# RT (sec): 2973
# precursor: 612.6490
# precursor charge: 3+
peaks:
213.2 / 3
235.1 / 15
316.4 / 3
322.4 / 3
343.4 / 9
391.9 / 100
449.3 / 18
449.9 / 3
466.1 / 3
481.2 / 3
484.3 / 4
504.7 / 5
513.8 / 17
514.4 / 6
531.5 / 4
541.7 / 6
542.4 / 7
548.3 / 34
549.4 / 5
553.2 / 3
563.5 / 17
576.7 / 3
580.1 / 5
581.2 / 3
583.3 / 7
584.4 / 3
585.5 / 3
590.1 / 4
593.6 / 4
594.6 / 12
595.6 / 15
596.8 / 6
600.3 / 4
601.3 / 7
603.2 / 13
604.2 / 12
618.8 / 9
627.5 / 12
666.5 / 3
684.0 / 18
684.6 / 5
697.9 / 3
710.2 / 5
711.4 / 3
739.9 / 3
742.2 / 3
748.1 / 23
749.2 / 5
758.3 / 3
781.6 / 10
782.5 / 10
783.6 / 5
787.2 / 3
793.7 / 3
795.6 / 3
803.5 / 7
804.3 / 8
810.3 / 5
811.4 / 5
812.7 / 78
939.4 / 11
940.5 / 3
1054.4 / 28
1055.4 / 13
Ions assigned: 548.3: y4 | 343.4: y5++ +H | 391.9: y6++ +P | 449.3: y7++ +D | 513.8: y8++ +E | 563.5: y9++ +V | 627.5: y10++ +Q | 684.0: y11++ +L | 748.1: y12++ +Q | 812.7: y13++ +E | 213.2: b2 +LV | 583.3: b5 +EQL | 810.3: b7 +QV | 939.4: b8 +E | 1054.4: b9 +D | 549.4: y4 isotope | 584.4: b5 isotope | 940.5: b8 isotope | 1055.4: b9 isotope
Suggested sequence: LVEQLQVEDPHPEFR - high, 99%
Molecular formula: C82H126N22O26
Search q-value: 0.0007
Stretches of unproven order: L1-V2, P12-R15

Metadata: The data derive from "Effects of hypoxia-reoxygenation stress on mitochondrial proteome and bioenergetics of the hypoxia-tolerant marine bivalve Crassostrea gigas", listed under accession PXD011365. Organism(s): Magallana gigas. Experimental condition: material: gill mitochondria. Protease for the digest: trypsin. The peptide ions were fragmented by CID. Low-resolution MS/MS; allow 0.5 m/z on fragment masses.